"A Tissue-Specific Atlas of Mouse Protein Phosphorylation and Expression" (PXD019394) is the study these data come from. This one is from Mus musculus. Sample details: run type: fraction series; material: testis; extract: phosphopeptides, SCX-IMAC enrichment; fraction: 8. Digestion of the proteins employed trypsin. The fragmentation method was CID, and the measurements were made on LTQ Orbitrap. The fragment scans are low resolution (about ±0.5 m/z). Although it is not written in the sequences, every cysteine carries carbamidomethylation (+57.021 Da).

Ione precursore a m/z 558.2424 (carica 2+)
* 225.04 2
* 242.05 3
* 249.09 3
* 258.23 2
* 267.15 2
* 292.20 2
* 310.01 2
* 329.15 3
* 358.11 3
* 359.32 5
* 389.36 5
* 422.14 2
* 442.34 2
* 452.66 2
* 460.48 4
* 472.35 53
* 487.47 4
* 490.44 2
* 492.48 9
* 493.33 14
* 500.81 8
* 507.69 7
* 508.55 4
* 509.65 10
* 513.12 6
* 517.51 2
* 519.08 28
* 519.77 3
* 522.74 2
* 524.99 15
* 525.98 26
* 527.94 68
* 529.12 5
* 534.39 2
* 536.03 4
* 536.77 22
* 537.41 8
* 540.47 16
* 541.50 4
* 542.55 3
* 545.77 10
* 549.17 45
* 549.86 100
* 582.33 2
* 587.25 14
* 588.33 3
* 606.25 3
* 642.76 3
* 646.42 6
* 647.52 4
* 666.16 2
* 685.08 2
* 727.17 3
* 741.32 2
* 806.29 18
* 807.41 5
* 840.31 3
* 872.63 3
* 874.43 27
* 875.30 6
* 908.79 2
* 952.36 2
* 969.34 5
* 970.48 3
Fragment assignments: 389.36 -> y3 | 646.42 -> y5 | 806.29 -> y6 | 472.35 -> y7++ | 310.01 -> b2 | 727.17 -> b5 | 840.31 -> b6 | 969.34 -> b7 | 952.36 -> b7-NH3 | 549.17 -> precursor-H2O++ | 807.41 -> y6 M+1 | 970.48 -> b7 M+1
Top candidate: [+43.0058]-EHCEQLEK
Certainty: 75%
Not ruled out: none in contention
Measured neutral mass: 1114.470 Da